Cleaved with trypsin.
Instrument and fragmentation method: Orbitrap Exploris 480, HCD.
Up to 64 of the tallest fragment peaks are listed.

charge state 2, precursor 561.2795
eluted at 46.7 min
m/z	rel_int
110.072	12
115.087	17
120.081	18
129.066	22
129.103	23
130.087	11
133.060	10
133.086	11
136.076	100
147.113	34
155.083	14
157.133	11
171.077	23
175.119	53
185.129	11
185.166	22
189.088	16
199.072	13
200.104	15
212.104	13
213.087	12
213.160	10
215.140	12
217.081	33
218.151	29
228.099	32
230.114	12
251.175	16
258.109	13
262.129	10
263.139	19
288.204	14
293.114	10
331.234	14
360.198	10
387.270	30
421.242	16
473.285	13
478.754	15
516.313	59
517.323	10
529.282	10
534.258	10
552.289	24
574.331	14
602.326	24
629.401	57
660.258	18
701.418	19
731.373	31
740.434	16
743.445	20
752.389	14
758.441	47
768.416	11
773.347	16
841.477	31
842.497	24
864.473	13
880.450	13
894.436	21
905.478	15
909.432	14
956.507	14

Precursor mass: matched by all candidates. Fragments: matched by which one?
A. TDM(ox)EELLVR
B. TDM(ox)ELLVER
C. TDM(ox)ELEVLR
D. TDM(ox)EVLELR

C

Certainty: 99%
Interpreted peaks:
175.119	y(1) +R
288.204	y(2) +L
387.270	y(3) +V
516.313	y(4) +E
629.401	y(5) +L
758.441	y(6) +E
905.478	y(7) +M(ox)
217.081	b(2) +TD
740.434	y(6)-H2O
841.477	y(7)-CH4SO
956.507	y(8)-CH4SO
199.072	b(2)-H2O
189.088	a(2)
529.282	precursor-CH4SO++